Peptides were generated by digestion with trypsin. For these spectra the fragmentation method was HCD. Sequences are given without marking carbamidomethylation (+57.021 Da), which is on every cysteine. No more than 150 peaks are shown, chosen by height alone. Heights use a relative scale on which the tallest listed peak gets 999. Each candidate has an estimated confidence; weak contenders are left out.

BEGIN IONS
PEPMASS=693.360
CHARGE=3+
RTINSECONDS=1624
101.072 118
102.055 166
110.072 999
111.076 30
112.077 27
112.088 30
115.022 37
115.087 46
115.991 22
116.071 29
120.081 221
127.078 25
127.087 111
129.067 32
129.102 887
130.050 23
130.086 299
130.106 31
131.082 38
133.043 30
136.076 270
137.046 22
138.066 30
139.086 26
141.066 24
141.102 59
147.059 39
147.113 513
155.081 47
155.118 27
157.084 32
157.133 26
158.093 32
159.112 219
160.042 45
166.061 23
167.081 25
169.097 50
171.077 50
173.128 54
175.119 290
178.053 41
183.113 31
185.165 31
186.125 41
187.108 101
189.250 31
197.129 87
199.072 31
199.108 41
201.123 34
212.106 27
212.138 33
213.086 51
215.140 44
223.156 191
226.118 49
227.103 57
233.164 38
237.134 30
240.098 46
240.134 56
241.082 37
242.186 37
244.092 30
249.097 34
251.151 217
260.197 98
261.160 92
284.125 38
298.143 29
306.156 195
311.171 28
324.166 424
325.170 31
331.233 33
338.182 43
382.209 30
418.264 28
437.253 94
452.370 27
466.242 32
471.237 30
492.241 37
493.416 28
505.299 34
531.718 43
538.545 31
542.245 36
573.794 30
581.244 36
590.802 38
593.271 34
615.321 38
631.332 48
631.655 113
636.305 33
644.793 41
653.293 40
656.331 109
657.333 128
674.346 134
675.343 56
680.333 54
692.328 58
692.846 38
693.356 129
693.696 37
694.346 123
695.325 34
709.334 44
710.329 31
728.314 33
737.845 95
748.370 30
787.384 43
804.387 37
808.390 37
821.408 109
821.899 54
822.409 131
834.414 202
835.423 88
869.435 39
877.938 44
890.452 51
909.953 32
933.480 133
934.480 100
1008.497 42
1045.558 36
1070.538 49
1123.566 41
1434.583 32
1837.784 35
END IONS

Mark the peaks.
101.072,imm(Q)
102.055,imm(E)
110.072,imm(H)
111.076,imm(H) isotope
129.102,y_1-H2O
130.086,y_1-NH3
130.106,y_1-H2O isotope
147.113,y_1
159.112,a_2
169.097,b_2-H2O
187.108,b_2
201.123,y_4-NH3++
223.156,internal HL-CO
237.134,internal VH
242.186,y_2-H2O
251.151,internal HL
260.197,y_2
306.156,b_3-H2O
324.166,b_3
325.170,b_3 isotope
331.233,y_3
418.264,y_4
437.253,b_4
505.299,y_5
590.802,y_11-H2O++
680.333,b_12++
693.356,p+++
693.696,p+++ isotope
737.845,b_13++
787.384,b_14++
821.408,y_15++
821.899,b_15-H2O++
834.414,y_8
835.423,y_8 isotope
869.435,y_16-NH3++
877.938,y_16++
933.480,y_9
934.480,y_9 isotope
1008.497,b_9
1070.538,y_10

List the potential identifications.
SVHLKEGEQHVDDVSSALK (90%)